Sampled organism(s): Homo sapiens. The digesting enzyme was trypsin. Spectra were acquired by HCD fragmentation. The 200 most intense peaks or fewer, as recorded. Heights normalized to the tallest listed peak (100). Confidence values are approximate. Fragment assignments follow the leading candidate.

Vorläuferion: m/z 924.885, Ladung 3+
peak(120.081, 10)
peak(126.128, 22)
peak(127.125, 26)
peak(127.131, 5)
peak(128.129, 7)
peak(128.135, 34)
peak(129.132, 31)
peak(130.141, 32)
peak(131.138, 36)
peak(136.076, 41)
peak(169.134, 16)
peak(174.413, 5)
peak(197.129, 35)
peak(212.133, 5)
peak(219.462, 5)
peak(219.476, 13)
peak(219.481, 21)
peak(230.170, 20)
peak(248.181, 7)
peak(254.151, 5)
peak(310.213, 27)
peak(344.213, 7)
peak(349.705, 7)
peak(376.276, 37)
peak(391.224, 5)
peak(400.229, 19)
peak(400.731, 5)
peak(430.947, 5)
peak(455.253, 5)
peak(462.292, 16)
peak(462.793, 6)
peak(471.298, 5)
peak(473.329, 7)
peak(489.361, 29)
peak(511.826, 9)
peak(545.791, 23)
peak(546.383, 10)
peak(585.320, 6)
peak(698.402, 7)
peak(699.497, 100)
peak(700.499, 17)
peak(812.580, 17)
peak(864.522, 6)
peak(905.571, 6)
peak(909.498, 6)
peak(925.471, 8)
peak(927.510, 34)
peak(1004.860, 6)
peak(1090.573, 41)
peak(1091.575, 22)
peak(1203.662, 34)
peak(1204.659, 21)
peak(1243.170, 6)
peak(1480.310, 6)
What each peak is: 120.081: Imm-F; 126.128: tag reporter; 127.125: tag reporter; 127.131: tag reporter; 128.129: tag reporter; 128.135: tag reporter; 129.132: tag reporter; 130.141: tag reporter; 131.138: tag reporter; 136.076: Imm-Y; 169.134: int. PV-CO; 197.129: int. PV; 230.170: whole tag; 310.213: int. IPV; 344.213: b1; 376.276: y1; 471.298: int. FLPL; 489.361: y2; 585.320: b4; 698.402: b5; 699.497: y4; 700.499: y4 isotope; 812.580: y5; 909.498: b7-H2O; 927.510: b7; 1090.573: b8; 1091.575: b8 isotope; 1203.662: b9; 1204.659: b9 isotope
Best match: (+229.16)-NPSGLTQYIPVLVDSFLPLLK(+229.16)
Probability correct: 99%
Formula: C126[13C]8H216N26[15N]2O34
Calculated monoisotopic mass: 2771.6243 Da
Share of listed intensity explained: 77%
Backbone bonds with an ion: 10 of 20
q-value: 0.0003
Organism: Homo sapiens
Precursor neutral mass: 2771.633 Da
Order not shown by the fragments: P2-G4, T6-Q7, P10-F16, P18-L19